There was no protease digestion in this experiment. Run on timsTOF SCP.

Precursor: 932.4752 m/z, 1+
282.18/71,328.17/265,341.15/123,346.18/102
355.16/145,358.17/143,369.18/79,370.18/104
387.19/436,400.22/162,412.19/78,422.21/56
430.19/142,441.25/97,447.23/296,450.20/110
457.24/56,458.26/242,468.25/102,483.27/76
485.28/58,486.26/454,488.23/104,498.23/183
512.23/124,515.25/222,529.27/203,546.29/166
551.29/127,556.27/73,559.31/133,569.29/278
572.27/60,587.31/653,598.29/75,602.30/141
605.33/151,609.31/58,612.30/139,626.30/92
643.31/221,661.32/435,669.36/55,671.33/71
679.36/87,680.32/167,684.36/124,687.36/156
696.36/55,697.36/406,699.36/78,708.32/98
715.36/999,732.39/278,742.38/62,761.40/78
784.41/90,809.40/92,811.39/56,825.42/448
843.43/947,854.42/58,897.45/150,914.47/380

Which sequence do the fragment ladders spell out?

Precursor m/z 932.4752 at 1+ works out to 931.468 Da neutral mass.

Reading the y ions from the C-terminus, with water plus a proton (19.018) as the start:
y? 346.18: +327.16 = unidentified residues
y? 447.23: +101.05 = T
y? 546.29: +99.06 = V
y? 661.32: +115.03 = D
Delta mass, final y ion to intact peptide (MH+): 271.16 = unidentified residues

b ladder as read from the N-terminus, with a proton (1.007) as the base:
b? 387.19: +386.18 = unidentified residues
b? 486.26: +99.07 = V
b? 587.31: +101.05 = T
b? 715.36: +128.05 = Q
b? 843.43: +128.07 = Q
Gap from the last b ion to MH+ - H2O: 71.03 = A

What the steps support is <271.16>DVTQQA; they leave the rest open.

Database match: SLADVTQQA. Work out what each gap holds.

271.16 = SLA (calculated 271.153)
The whole peptide comes to 931.461 Da, against 931.468 measured.

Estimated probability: 0.99
Peak identities:
b7: 715.36
b8: 843.43
b6: 587.31
b5: 486.26
b8-H2O: 825.42
b4: 387.19
y6: 661.32
b7-H2O: 697.36
prec-H2O: 914.47
y4: 447.23
b6-H2O: 569.29
y3-H2O: 328.17
a5: 458.26
y6-H2O: 643.31
y5-NH3: 529.27
y5: 546.29
a7: 687.36
TQQ internal: 358.17
y4-NH3: 430.19
a6: 559.31
b5-H2O: 468.25
y3: 346.18
b4-H2O: 369.18
VTQQ internal: 457.24